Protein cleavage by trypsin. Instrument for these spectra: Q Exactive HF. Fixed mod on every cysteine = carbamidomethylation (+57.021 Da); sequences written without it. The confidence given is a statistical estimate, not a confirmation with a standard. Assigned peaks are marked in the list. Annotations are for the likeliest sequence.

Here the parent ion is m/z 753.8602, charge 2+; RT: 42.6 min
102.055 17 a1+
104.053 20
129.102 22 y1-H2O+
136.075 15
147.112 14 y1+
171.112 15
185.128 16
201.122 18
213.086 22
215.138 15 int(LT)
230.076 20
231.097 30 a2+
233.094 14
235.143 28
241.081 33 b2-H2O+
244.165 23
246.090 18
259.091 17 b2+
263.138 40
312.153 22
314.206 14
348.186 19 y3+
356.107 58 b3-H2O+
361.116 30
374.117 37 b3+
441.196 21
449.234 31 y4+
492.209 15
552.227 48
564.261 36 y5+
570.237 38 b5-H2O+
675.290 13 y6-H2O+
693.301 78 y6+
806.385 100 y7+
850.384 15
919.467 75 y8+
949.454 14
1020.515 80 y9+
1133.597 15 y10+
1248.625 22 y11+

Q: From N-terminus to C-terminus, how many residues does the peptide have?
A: 13 amino acid residues.

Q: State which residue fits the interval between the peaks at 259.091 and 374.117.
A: The residue mass of aspartate (D) is 115.027, which matches the gap of 115.026.

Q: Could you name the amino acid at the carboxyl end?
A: K, lysine.

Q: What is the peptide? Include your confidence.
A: EEDLTLIEDTNSK
Reliability: 99%
Next best: -

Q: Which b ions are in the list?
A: b2 and b3.

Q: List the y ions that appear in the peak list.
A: y1, y3, y4, y5, y6, y7, y8, y9, y10 and y11.

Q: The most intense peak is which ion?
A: You are looking at y7+ at m/z 806.385, which corresponds to the last 7 residues (IEDTNSK), charge 1+.

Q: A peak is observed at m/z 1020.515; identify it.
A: mz=1020.515; ion=y9+; description=the last 9 residues (TLIEDTNSK), charge 1+